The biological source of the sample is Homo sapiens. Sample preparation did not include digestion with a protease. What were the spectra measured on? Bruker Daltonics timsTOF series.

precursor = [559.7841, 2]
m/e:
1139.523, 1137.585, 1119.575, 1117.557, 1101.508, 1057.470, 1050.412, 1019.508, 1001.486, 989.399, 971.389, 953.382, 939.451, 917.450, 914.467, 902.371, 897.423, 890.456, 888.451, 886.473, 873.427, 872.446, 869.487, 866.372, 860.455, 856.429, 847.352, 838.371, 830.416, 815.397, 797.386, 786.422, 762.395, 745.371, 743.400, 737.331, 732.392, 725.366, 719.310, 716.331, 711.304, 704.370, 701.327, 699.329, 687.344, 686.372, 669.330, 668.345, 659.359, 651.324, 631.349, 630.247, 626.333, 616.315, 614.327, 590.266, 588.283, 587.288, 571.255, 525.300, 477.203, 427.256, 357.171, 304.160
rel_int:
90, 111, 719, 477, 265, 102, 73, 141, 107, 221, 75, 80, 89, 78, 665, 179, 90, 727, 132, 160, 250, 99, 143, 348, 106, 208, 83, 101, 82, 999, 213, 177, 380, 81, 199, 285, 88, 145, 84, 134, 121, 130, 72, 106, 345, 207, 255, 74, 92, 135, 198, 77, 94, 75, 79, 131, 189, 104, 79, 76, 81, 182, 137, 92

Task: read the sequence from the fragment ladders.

Given a precursor m/z of 559.7841 and a charge of 2+, the neutral mass equals 1117.554 Da.

y ladder from the C-terminus, baseline water + proton = 19.018:
y2 304.160: +285.142 = perhaps E + R, or V + W (order unknown)
y? 631.349: +327.189 = a stretch that the mass alone does not identify
y? 762.395: +131.046 = M
y? 890.456: +128.061 = Q
y? 1019.508: +129.052 = E
Between the last y ion and the whole peptide (MH+): 99.05 = V

Here is the b series, read from the N-terminus and starting from a proton (1.007):
b? 357.171: +356.164 = a stretch that the mass alone does not identify
b? 616.315: +259.144 = perhaps K + M (order unknown)
b? 687.344: +71.029 = A
b? 815.397: +128.053 = Q
b? 914.467: +99.070 = V
Step from the final b ion to the whole peptide (MH+ - H2O): 186.08 = W

Between the cleavages of b 616.315 and y 631.349, by the precursor mass: 128.10 = K

Result: VEQMKAQVW, 1117.559 Da (calculated).

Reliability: confident, 99%
Fragment matches: 304.160 -> y2+ | 357.171 -> b3+ | 427.256 -> KAQV internal | 614.327 -> y5-NH3+ | 616.315 -> b5+ | 631.349 -> y5+ | 669.330 -> b6-H2O+ | 687.344 -> b6+ | 745.371 -> y6-NH3+ | 762.395 -> y6+ | 797.386 -> b7-H2O+ | 815.397 -> b7+ | 873.427 -> y7-NH3+ | 886.473 -> a8+ | 890.456 -> y7+ | 897.423 -> b8-NH3+ | 914.467 -> b8+ | 1001.486 -> y8-H2O+ | 1019.508 -> y8+